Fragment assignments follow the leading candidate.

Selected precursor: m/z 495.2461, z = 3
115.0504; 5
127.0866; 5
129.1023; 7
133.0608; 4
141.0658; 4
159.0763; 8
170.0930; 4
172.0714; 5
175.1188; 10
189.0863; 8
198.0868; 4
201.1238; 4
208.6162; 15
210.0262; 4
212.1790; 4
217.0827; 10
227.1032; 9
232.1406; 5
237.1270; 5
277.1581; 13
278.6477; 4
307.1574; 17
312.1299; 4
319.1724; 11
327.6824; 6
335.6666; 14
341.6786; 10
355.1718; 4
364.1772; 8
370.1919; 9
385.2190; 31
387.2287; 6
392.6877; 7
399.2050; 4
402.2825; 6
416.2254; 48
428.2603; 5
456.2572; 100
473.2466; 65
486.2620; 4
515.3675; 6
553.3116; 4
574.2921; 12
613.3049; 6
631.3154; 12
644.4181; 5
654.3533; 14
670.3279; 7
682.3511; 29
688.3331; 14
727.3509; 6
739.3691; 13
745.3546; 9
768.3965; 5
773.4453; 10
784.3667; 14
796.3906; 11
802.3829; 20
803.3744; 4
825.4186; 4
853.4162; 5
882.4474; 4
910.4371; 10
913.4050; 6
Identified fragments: 175.1188 y(1) +R; 232.1406 y(2) +G; 319.1724 y(3) +S; 416.2254 y(4) +P; 208.6162 y(4)++; 473.2466 y(5) +G; 237.1270 y(5)++; 574.2921 y(6) +T; 631.3154 y(7) +G; 688.3331 y(8) +G; 745.3546 y(9) +G; 802.3829 y(10) +G; 385.2190 b(3) +RLD; 456.2572 b(4) +A; 553.3116 b(5) +P; 277.1581 b(5)++; 682.3511 b(6) +E; 341.6786 b(6)++; 739.3691 b(7) +G; 370.1919 b(7)++; 796.3906 b(8) +G; 853.4162 b(9) +G; 910.4371 b(10) +G; 278.6477 y(6)-H2O++; 613.3049 y(7)-H2O; 307.1574 y(7)-H2O++; 670.3279 y(8)-H2O; 335.6666 y(8)-H2O++; 727.3509 y(9)-H2O; 364.1772 y(9)-H2O++; 784.3667 y(10)-H2O; 392.6877 y(10)-H2O++; 913.4050 y(11)-H2O; 127.0866 b(2)-NH3++; 428.2603 a(4); 654.3533 a(6); 768.3965 a(8); 825.4186 a(9); 882.4474 a(10); 115.0504 internal-GG; 141.0658 internal-GT-H2O; 159.0763 internal-GT; 172.0714 internal-GGG; 227.1032 internal-PE
Possible identities:
- RLDAPEGGGGTGPSGR [very strong]
PTMs: none
Molecular formula: C59H98N22O23
Calculated monoisotopic mass: 1482.7175 Da
Precursor mass error: -0.7 ppm
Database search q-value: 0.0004
Measured neutral mass: 1482.716 Da

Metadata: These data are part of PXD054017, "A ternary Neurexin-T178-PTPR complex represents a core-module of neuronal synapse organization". Species listed for the study: Mus musculus and Rattus norvegicus. Digested with trypsin.